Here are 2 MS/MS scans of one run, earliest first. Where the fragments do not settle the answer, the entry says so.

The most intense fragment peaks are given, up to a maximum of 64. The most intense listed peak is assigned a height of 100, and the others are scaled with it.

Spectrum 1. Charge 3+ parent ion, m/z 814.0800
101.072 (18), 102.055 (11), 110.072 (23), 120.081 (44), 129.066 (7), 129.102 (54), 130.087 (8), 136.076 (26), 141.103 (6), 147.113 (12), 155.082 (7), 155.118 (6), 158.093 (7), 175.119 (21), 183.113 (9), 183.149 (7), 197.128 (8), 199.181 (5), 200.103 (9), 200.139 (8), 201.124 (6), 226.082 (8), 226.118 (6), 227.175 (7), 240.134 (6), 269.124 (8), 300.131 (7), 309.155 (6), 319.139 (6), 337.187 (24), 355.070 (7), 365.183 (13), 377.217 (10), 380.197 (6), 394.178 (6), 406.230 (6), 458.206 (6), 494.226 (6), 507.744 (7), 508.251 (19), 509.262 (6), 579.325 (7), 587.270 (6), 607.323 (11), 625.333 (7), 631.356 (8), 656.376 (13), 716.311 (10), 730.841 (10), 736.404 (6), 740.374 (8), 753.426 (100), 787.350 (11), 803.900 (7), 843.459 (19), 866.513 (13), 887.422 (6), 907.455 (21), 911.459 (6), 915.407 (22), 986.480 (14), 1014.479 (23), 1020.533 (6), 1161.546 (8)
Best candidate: RAAC[Carbamidomethyl]QEAQVFGN[Deamidated]QLIPPNAQVK, probability 35% / RAAC[Carbamidomethyl]QEAQVFGNQLIPPNAQVK as its M+1 isotope, probability 30% / RAAC[Carbamidomethyl]QEAQVFGNQ[Deamidated]LIPPNAQVK, probability 20%
Labelled peaks, taking the likeliest candidate:
101.072 18 imm(Q)
102.055 11 imm(E)
110.072 23 unassigned
120.081 44 imm(F)
129.066 7 unassigned
129.102 54 y1-H2O
130.087 8 y1-NH3
136.076 26 unassigned
141.103 6 unassigned
147.113 12 y1
155.082 7 unassigned
155.118 6 unassigned
158.093 7 unassigned
175.119 21 unassigned
183.113 9 unassigned
183.149 7 unassigned
197.128 8 unassigned
199.181 5 unassigned
200.103 9 unassigned
200.139 8 unassigned
201.124 6 unassigned
226.082 8 unassigned
226.118 6 unassigned
227.175 7 unassigned
240.134 6 unassigned
269.124 8 unassigned
300.131 7 unassigned
309.155 6 internal-PPN
319.139 6 unassigned
337.187 24 unassigned
355.070 7 unassigned
365.183 13 unassigned
377.217 10 y7(2+)
380.197 6 unassigned
394.178 6 b7(2+)
406.230 6 unassigned
458.206 6 b8(2+)
494.226 6 unassigned
507.744 7 b9(2+)
508.251 19 internal-PPNAQ
509.262 6 unassigned
579.325 7 unassigned
587.270 6 b5
607.323 11 internal-PPNAQV
625.333 7 unassigned
631.356 8 unassigned
656.376 13 y6
716.311 10 b6
730.841 10 unassigned
736.404 6 y7-NH3
740.374 8 unassigned
753.426 100 y7
787.350 11 b7
803.900 7 unassigned
843.459 19 unassigned
866.513 13 y8
887.422 6 unassigned
907.455 21 unassigned
911.459 6 unassigned
915.407 22 b8
986.480 14 a9
1014.479 23 b9
1020.533 6 unassigned
1161.546 8 b10

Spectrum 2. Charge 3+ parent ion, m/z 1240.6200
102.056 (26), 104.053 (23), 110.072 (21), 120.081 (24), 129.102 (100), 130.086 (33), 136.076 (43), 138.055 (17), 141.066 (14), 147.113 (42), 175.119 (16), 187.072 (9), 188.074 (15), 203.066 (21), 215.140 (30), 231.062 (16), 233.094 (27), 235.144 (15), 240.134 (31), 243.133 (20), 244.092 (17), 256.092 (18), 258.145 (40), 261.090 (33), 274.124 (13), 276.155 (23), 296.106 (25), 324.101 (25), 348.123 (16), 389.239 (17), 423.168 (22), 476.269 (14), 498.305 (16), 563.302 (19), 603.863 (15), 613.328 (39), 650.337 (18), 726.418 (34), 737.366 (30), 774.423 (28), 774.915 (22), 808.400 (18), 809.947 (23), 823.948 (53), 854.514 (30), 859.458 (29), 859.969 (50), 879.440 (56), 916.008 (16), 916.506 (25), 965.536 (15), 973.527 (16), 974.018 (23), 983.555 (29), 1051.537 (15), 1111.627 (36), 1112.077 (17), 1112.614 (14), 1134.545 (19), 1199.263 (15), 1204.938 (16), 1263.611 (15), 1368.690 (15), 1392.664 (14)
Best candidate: EIVRDIKEKLC[Carbamidomethyl]YVALDFEQEMAMVASSSSLEK as its M+1 isotope, probability 90%
Elemental formula: C161H264N40O54S3
Calculated mass: 3717.8304 Da
Order taken from the database: E1-I2, V3-R4, L10-Y12, F17-V24
Labelled peaks:
102.056 26 a1
104.053 23 imm(M)
110.072 21 unassigned
120.081 24 imm(F)
129.102 100 y1-H2O
130.086 33 y1-NH3
136.076 43 imm(Y)
138.055 17 unassigned
141.066 14 unassigned
147.113 42 y1
175.119 16 unassigned
187.072 9 unassigned
188.074 15 unassigned
203.066 21 unassigned
215.140 30 a2
231.062 16 unassigned
233.094 27 internal-EM-CO
235.144 15 unassigned
240.134 31 unassigned
243.133 20 b2
244.092 17 unassigned
256.092 18 unassigned
258.145 40 y2-H2O
261.090 33 internal-EM
274.124 13 internal-LC[Carbamidomethyl]
276.155 23 y2
296.106 25 internal-C[Carbamidomethyl]Y-CO
324.101 25 internal-C[Carbamidomethyl]Y
348.123 16 unassigned
389.239 17 y3
423.168 22 internal-C[Carbamidomethyl]YV
476.269 14 y4
498.305 16 b4
563.302 19 y5
603.863 15 b10-H2O(2+)
613.328 39 b5
650.337 18 y6
726.418 34 b6
737.366 30 y7
774.423 28 b12(2+)
774.915 22 unassigned
808.400 18 y8
809.947 23 unassigned
823.948 53 b13(2+)
854.514 30 b7
859.458 29 b14(2+)
859.969 50 unassigned
879.440 56 unassigned
916.008 16 b15(2+)
916.506 25 b15(2+)+i
965.536 15 b8-H2O
973.527 16 b16(2+)
974.018 23 unassigned
983.555 29 b8
1051.537 15 unassigned
1111.627 36 b9
1112.077 17 unassigned
1112.614 14 unassigned
1134.545 19 unassigned
1199.263 15 unassigned
1204.938 16 unassigned
1263.611 15 unassigned
1368.690 15 unassigned
1392.664 14 unassigned

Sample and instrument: The sample was sourced from Homo sapiens. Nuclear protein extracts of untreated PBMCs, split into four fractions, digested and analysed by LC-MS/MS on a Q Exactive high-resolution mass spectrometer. Experimental condition: material: peripheral blood mononuclear cells; treatment: untreated control; extract: nuclear proteins; method: Q Exactive LC-MS/MS. Digestion of the proteins employed trypsin. The fragmentation method was HCD.